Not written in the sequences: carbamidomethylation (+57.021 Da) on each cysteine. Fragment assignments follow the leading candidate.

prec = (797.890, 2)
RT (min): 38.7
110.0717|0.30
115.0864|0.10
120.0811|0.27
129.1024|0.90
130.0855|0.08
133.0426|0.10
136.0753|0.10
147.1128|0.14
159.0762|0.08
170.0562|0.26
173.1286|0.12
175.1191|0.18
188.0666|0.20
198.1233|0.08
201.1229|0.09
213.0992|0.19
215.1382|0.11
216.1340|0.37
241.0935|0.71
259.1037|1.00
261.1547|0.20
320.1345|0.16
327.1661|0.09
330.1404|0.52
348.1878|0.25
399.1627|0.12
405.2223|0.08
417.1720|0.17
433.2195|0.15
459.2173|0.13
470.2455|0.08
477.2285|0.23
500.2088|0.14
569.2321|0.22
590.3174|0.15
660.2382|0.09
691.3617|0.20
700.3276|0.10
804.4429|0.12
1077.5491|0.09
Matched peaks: 261.15 y2 +KN; 348.19 y3 +S; 477.23 y4 +E; 590.32 y5 +I; 691.36 y6 +T; 804.44 y7 +L; 1077.55 y9 +CI; 188.07 b2 +[Carbamyl]-GS; 259.10 b3 +A; 330.14 b4 +A; 417.17 b5 +S; 459.22 y4-H2O; 170.06 b2-H2O; 241.09 b3-H2O; 399.16 b5-H2O; 500.21 b6-H2O; 660.24 b7-H2O; 159.08 internal-SA; 198.12 internal-SK-H2O; 215.14 internal-LT; 216.13 internal-SK; 133.04 imm. C(cam)
Peptide: [Carbamyl]-GSAASTCILTIESKN, secure
Modifications: carbamylation on the N-terminus
Elemental formula: C64H111N19O26S
Bond coverage: 11 of 14
Protein's organism: Homo sapiens
Residues the ladder does not order: G1-S2, C7-I8, K14-N15

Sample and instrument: Sample species: Homo sapiens. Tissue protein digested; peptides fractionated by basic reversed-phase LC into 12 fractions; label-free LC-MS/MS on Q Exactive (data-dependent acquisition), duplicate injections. The sample: material: lung tissue; clinical group: lung squamous cell carcinoma tumor; method: label-free LC-MS/MS, Q Exactive, basic reversed-phase fractionation; fraction: bRPLC fraction 12. Fragmentation technique: HCD.